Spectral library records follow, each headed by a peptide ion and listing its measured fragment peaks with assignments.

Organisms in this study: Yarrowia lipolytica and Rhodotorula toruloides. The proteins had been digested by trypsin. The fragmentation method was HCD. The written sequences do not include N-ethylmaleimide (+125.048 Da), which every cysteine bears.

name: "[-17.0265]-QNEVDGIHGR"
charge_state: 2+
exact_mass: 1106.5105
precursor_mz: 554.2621
mz_array: [110.0707,112.4288,125.9089,126.7042,129.1012,134.5302,136.4239,147.1114,160.8278,175.1181,178.3265,207.1129,209.0559,226.0817,232.1396,262.1395,270.1547,282.1122,327.1293,327.6692,338.0971,352.1703,355.1242,369.1985,377.2035,391.1605,408.1893,409.1723,426.1979,432.7189,437.1635,441.7285,454.1927,482.2824,536.7442,539.3049,545.2571,545.7693,551.2094,569.2213,611.6277,626.2417,636.3243,637.3019,654.3314,654.4249,664.3221,688.3554,716.3416,753.4005,763.3777,829.4056,876.3867,962.4556]
intensity_array: [5,2,2,2,3,2,2,4,2,12,5,7,5,12,45,3,16,3,12,13,16,4,66,63,15,5,7,14,11,9,5,7,18,8,5,66,28,35,7,10,5,15,4,4,100,2,4,5,4,19,5,4,17,4]
assignment: ["imm. H",null,null,null,null,null,null,null,null,"y1",null,null,"b2-NH3","b2","y2",null,"y5^2+",null,"a3","y6^2+","b3-NH3","y3-NH3","b3","y3","y7^2+",null,null,null,"a4","y8-H2O^2+","b4-NH3","y8^2+","b4","y4",null,"y5","precursor-H2O^2+",null,"b5-H2O","b5",null,"b6","y6-H2O","y6-NH3","y6",null,null,null,null,"y7",null,null,"b8",null]
Certainty: confident, 99%

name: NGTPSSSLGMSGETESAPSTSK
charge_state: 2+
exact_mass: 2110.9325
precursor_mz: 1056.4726
mz_array: [115.6269,122.4903,131.1662,135.9719,147.1118,147.9674,148.2052,148.2163,148.2285,172.0705,178.2988,178.3095,178.3264,185.0915,234.1446,248.8226,251.8300,254.1116,255.1089,256.0926,260.4585,272.1244,273.1184,323.1363,335.1926,341.1448,342.7076,359.1555,422.2246,454.2328,472.2386,501.2690,519.2770,584.3093,590.3146,613.2548,660.3004,677.3459,691.3038,708.3289,709.3168,726.3458,727.3254,747.3463,766.3298,796.7993,806.3919,902.4033,907.4376,911.4161,915.3976,920.2260,920.4167,933.4001,961.9373,970.9422,1036.4750,1038.4893,1047.4658,1093.4989,1163.4818,1180.5316,1303.5577,1311.5713,1321.5594,1350.5906,1368.5929,1481.6792,1568.7062,1593.6746,1655.7355,1742.7402,1839.8240]
intensity_array: [1,1,2,2,3,2,2,5,5,5,2,3,5,5,6,2,2,7,4,6,2,5,18,3,6,8,2,5,5,4,5,5,69,3,11,4,4,16,4,4,4,3,2,3,3,2,5,5,15,9,3,2,100,3,6,7,4,3,11,22,3,42,5,19,7,4,59,15,12,3,7,3,21]
assignment: [null,null,null,null,"y1",null,null,null,null,"b2",null,null,null,"int(PS)","y2",null,null,"int(PSS-H2O)","b3-H2O","b3-NH3",null,"int(PSS)","b3",null,"y3",null,null,"int(PSSS)","y4",null,"int(PSSSL)","y5-H2O","y5",null,"y6","b7-H2O",null,"y7",null,null,null,"b8-H2O","b8-NH3",null,null,null,"y8",null,"y9","y19-H2O^2+",null,null,"y19^2+",null,"y20-H2O^2+","y20^2+","y10",null,"precursor-H2O^2+","y11",null,"y12",null,"y13",null,"y14-H2O","y14","y15","y16","b17","y17",null,"y19"]
Certainty: confident, 99%

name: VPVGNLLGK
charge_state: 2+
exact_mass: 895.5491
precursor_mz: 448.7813
mz_array: [110.0709,120.0801,129.1015,136.0749,147.1118,148.2061,148.2184,148.2310,169.1328,175.1178,178.3249,185.0918,186.1229,187.1072,197.1278,204.1335,212.1378,230.1489,249.1228,277.1182,278.1136,285.1541,301.1864,301.6762,317.2167,320.1625,331.1469,332.1092,333.1870,348.1582,349.1582,368.1931,379.2089,398.2380,399.1859,399.2470,420.2298,432.1623,464.2486,481.2751,492.2930,497.3096,506.2758,577.3318,594.3609,601.3660,602.3582,603.3257,619.3617,620.3499,669.3968,700.4337,729.4286,749.3895,797.4858]
intensity_array: [2,8,3,6,2,1,3,2,19,2,2,1,1,2,12,6,1,4,5,2,2,2,2,1,2,1,3,1,2,1,3,1,3,1,2,100,2,2,2,2,4,1,1,2,3,26,1,1,2,7,1,25,1,2,20]
assignment: [null,null,"y1-H2O",null,"y1",null,null,null,"a2",null,null,null,"y2-H2O","y2-NH3","b2","y2",null,null,null,null,null,"int(GNL)","y6^2+",null,"y3",null,null,null,null,null,null,"int(PVGN)",null,"int(GNLL)",null,"y8^2+",null,null,null,"int(PVGNL)",null,null,null,null,"int(PVGNLL)","y6",null,null,null,null,null,"y7",null,null,"y8"]
Certainty: confident, 99%

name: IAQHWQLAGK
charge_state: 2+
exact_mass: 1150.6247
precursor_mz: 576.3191
mz_array: [110.0699,115.0359,116.0694,119.5567,129.1010,130.0851,147.1113,155.0925,157.1321,175.1172,178.3181,185.1273,186.1215,199.1789,201.0676,204.1324,246.0881,249.0965,266.1221,275.1687,288.1997,313.1833,337.1526,340.0971,357.1199,380.7145,388.2534,397.7327,398.2341,406.8788,420.2289,422.2403,450.2455,453.2552,453.7495,458.3048,475.2509,475.7433,477.1708,479.2538,484.2581,494.1790,511.2001,516.3100,519.7728,527.7557,529.3432,558.2735,558.7715,567.2869,567.7793,622.2341,636.3227,640.3841,657.4011,694.2731,702.3870,747.0555,751.2964,764.3827,794.4590,795.4610,839.4476,864.3799,877.4612,926.3662,948.5068,967.5013,977.4604,1005.5347]
intensity_array: [52,4,4,5,15,5,14,5,13,40,12,9,6,5,19,30,38,8,15,21,10,6,6,7,17,15,10,63,100,7,16,6,7,21,13,19,22,17,10,23,13,26,8,12,39,7,50,18,31,21,64,13,7,10,61,11,25,6,7,19,45,99,31,10,6,10,9,9,8,11]
assignment: ["imm. H",null,null,null,"y1-H2O","y1-NH3","y1",null,"a2",null,null,"b2","y2-H2O",null,null,"y2",null,null,null,"y3",null,"b3",null,null,null,null,"y4",null,null,null,"y7^2+",null,"b4",null,null,null,null,"y8-NH3^2+",null,null,"y8^2+",null,null,"y5","y9^2+",null,null,null,null,null,null,null,"b5",null,null,null,"y6",null,null,"b6",null,null,"y7",null,"b7",null,"b8","y8",null,"b9"]
Certainty: confident, 99%